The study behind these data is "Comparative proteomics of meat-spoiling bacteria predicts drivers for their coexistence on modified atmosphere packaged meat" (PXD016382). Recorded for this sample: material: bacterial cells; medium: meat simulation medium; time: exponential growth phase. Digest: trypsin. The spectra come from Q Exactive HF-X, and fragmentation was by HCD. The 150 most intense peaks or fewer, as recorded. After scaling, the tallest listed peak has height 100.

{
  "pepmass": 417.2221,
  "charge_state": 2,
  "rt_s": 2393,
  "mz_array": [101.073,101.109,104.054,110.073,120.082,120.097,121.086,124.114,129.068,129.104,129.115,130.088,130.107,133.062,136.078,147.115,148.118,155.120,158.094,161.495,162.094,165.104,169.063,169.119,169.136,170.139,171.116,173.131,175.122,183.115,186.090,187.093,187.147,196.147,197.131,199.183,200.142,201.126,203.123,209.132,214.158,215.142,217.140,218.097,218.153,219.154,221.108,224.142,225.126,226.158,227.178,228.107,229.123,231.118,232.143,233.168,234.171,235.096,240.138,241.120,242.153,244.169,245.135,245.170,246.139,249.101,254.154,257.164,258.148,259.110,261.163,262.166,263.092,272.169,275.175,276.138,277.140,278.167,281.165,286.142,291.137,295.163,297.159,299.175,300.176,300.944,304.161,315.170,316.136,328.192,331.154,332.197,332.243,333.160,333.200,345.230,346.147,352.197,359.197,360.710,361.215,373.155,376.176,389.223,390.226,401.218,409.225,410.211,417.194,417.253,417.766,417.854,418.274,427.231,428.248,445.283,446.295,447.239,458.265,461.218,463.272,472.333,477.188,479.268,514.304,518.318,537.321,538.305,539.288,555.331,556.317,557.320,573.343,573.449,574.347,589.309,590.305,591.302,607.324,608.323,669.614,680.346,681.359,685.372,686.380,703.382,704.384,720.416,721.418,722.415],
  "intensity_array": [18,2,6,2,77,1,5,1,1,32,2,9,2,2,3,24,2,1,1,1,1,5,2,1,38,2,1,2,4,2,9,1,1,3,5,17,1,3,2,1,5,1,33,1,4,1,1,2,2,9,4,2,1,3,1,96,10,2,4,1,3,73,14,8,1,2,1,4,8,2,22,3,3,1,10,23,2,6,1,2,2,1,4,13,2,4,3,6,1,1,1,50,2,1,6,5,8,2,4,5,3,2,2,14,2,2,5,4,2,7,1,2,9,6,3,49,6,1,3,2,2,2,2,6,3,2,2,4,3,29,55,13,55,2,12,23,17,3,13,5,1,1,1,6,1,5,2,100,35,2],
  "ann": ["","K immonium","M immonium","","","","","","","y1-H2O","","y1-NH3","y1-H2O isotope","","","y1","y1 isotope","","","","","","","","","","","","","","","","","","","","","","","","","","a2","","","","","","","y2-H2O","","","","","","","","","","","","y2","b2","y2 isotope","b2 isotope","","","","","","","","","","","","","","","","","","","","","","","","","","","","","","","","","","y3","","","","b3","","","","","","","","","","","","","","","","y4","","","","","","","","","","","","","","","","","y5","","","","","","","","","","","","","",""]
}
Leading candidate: LMMVDPK
Estimated confidence: firm, 98%
Alternatives: n/a
Elemental formula: C36H64N8O10S2
Calculated mass: 832.4187 Da
Precursor mass error: +13.1 ppm
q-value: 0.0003
Measured neutral mass: 832.430 Da
Order not fixed by the main ion series: L1-M2
Apparently also in the isolation window: IFQIGQK, charge 2, m/z 417.25; its peaks: 261.163 b2, 275.175 y2, 332.197 y3, 389.223 b3, 445.283 y4, 573.343 y5, 720.416 y6